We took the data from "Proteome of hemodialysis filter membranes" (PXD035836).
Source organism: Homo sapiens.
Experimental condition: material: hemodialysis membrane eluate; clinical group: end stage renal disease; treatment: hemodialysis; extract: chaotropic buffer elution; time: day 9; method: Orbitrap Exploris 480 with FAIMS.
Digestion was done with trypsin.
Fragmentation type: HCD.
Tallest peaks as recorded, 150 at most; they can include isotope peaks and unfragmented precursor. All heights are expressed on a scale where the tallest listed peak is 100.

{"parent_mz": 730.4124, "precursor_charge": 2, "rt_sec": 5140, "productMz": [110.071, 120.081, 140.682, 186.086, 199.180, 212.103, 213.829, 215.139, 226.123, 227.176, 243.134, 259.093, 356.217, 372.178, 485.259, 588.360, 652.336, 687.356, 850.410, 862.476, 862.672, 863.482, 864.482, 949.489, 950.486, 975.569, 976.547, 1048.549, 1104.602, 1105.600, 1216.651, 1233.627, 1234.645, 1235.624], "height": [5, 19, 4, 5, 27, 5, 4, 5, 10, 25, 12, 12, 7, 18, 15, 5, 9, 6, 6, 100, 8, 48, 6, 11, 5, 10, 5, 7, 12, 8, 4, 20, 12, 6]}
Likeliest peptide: LLEELPILYNSR 0.90
Calculated mass: 1458.8082 Da | Matched intensity: 72% | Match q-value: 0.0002 | Protein: Bridging integrator 2 (BIN2, Q9UBW5) | Taxon: Homo sapiens | Measured neutral mass: 1458.810 Da | Residues whose order the peaks leave open: P6-I7, L8-R12
Fragment annotation: 862.476 y7; 863.482 y7 13C; 199.180 a2; 227.176 b2; 1233.627 y10; 372.178 int. LEE; 485.259 b4; 259.093 int. EE; 1104.602 y9; 243.134 int. LE; 975.569 y8; 652.336 y5; 1105.600 y9 13C; 356.217 b3; 864.482 y7 13C2; 215.139 int. LE-CO